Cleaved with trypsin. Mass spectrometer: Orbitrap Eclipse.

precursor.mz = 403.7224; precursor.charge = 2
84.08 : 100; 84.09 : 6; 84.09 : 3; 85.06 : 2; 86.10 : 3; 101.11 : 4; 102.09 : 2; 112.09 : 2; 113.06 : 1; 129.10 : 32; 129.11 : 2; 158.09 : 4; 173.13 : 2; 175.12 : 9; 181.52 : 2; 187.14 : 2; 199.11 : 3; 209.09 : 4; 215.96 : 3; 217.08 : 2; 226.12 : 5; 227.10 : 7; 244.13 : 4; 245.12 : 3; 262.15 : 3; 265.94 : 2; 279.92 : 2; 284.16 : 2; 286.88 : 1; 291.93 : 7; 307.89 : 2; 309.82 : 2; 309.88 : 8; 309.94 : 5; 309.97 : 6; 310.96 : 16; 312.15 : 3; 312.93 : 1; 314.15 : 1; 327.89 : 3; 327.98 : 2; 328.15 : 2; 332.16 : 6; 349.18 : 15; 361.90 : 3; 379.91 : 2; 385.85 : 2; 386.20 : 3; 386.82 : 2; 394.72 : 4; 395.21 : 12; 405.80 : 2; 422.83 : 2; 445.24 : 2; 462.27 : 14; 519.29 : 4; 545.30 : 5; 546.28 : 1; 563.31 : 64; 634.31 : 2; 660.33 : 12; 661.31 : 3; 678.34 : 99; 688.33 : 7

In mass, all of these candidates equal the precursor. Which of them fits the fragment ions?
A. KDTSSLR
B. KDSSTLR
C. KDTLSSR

Answer: C

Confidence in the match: firm, 99%
Fragment matches: 84.08 K-NH3 immonium, 86.10 L/I immonium, 101.11 a1, 112.09 R-NH3 immonium, 129.11 R immonium, 158.09 y1-NH3, 175.12 y1, 217.08 int(DT), 226.12 b2-H2O, 227.10 b2-NH3, 244.13 b2, 245.12 y2-NH3, 262.15 y2, 328.15 b3-NH3, 332.16 y3-NH3, 349.18 y3, 394.72 p-H2O 2+, 395.21 p-NH3 2+, 445.24 y4-NH3, 462.27 y4, 546.28 y5-NH3, 563.31 y5, 660.33 y6-H2O, 661.31 y6-NH3, 678.34 y6